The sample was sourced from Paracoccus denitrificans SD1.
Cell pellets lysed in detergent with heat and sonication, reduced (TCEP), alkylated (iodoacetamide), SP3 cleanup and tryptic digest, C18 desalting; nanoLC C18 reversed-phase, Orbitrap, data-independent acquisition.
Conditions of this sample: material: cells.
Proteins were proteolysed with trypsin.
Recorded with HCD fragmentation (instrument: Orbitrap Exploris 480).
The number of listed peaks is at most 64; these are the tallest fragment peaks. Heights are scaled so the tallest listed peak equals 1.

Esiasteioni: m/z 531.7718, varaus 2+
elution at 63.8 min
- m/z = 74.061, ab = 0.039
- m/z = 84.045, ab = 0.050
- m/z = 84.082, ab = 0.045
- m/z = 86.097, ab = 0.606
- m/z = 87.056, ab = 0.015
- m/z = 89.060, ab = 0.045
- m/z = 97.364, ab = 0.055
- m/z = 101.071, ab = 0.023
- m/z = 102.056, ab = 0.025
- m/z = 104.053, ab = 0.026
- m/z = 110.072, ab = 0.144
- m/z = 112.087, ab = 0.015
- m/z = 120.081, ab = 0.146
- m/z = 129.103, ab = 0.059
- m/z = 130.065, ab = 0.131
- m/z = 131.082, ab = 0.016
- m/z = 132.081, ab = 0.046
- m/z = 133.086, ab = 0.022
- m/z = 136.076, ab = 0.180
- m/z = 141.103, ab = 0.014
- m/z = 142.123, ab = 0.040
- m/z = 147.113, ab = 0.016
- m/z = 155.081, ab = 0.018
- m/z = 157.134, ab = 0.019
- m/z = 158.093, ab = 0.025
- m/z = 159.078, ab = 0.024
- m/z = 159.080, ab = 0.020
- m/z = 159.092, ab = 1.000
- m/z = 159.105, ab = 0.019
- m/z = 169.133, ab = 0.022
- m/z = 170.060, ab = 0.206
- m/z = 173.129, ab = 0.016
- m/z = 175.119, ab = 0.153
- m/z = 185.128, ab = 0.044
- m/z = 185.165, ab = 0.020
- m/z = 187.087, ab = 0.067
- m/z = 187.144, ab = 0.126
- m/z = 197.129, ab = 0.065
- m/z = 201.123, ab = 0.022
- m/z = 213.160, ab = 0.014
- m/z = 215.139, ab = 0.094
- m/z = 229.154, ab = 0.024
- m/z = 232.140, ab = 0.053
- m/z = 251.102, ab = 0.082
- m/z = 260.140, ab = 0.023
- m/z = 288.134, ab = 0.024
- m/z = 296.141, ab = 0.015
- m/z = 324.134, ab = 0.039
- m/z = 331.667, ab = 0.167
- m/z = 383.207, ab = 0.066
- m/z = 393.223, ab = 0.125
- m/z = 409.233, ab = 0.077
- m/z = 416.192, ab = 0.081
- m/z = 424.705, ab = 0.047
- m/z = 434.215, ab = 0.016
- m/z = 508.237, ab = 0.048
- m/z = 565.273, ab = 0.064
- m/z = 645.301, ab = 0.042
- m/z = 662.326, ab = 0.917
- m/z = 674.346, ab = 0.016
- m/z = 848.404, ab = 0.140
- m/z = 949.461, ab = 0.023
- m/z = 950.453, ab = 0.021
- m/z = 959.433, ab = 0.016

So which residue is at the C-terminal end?
R = arginine.

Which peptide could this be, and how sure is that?
1. LTWPGDFAR, probability 99%

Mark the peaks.
immonium T = 74.061 | immonium L/I = 86.097 | immonium R-NH3 = 112.087 | immonium F = 120.081 | int. PG = 155.081 | y1-NH3+ = 158.093 | immonium W = 159.092 | y1+ = 175.119 | a2+ = 187.144 | b2-H2O+ = 197.129 | b2+ = 215.139 | int. TW-CO = 260.140 | int. TW = 288.134 | y6++ = 331.667 | b3-H2O+ = 383.207 | y3+ = 393.223 | y7-NH3++ = 416.192 | y7++ = 424.705 | y5+ = 565.273 | y6-NH3+ = 645.301 | y6+ = 662.326 | y7+ = 848.404 | y8+ = 949.461